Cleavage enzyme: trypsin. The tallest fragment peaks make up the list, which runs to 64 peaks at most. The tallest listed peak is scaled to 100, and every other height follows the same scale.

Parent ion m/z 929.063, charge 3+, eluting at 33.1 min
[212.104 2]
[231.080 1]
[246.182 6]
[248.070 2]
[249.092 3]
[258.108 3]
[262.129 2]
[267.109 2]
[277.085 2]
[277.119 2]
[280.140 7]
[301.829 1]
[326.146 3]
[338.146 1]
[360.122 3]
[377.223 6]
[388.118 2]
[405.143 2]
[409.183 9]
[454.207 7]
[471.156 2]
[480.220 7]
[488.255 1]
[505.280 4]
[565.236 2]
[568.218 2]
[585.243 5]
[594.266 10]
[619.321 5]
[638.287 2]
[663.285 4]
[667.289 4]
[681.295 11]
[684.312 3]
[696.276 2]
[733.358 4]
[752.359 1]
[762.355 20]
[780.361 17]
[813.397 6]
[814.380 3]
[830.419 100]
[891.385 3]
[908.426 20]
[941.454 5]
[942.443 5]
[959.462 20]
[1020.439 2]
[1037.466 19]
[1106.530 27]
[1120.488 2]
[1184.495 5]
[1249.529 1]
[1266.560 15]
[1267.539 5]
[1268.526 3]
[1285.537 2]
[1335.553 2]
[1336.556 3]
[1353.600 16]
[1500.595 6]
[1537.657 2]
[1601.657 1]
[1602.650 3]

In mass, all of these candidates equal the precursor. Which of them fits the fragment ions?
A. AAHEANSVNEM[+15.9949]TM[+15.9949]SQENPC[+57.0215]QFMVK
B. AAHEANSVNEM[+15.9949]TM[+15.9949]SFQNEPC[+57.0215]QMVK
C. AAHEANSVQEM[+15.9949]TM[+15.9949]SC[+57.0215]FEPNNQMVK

C, i.e. AAHEANSVQEM[+15.9949]TM[+15.9949]SC[+57.0215]FEPNNQMVK. b and y ions matched to peaks: 9 for A, 11 for B and 20 for C.

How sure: 99%
Assignments: 830.419 y7, 1106.530 y9, 908.426 b9, 959.462 y8, 762.355 b8-H2O, 1037.466 b10, 780.361 b8, 1353.600 y11, 1266.560 y10, 681.295 b7, 594.266 b6, 409.183 b4, 480.220 b5, 280.140 b3, 454.207 internal PNNQ, 377.223 y3, 813.397 y7-NH3, 246.182 y2, 1267.539 b12-H2O, 1184.495 b11, 619.321 y5, 942.443 y8-NH3, 941.454 y8-H2O, 585.243 internal PNNQM, 505.280 y4, 663.285 b7-H2O, 733.358 y6, 684.312 internal PNNQMV, 258.108 internal QE, 1268.526 b12-NH3, 249.092 internal M[+15.9949]T, 326.146 internal PNN, 891.385 b9-NH3, 1336.556 y11-NH3, 1285.537 b12, 267.109 internal HE, 262.129 b3-H2O, 405.143 internal QEM[+15.9949], 212.104 internal PN, 1020.439 b10-NH3, 277.119 internal FE, 248.070 internal SC[+57.0215], 277.085 internal EM[+15.9949], 1249.529 y10-NH3, 488.255 y4-NH3, 231.080 internal M[+15.9949]T-H2O, 338.146 internal AHE